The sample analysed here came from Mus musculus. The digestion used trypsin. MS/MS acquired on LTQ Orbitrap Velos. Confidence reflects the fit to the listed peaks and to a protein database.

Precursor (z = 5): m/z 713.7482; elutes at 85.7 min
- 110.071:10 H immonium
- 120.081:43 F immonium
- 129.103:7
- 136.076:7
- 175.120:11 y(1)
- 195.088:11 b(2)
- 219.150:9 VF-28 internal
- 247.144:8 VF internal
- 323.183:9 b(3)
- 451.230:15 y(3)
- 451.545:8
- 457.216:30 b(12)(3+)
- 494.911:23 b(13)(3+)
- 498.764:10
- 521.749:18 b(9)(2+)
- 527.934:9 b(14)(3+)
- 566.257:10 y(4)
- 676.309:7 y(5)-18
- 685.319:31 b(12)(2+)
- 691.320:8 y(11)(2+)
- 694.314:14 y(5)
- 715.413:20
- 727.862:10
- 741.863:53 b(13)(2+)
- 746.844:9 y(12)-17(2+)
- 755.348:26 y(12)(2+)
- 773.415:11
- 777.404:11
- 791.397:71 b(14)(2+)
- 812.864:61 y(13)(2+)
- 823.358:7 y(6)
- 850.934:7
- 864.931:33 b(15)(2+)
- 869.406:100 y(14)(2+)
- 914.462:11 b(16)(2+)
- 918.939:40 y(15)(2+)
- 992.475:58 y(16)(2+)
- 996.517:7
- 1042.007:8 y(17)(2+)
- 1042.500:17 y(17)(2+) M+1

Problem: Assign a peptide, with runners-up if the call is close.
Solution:
1) HGKPEC[Carbamidomethyl]PVHPTELVFVLDQSRDVTEQDFER [secure, 99%]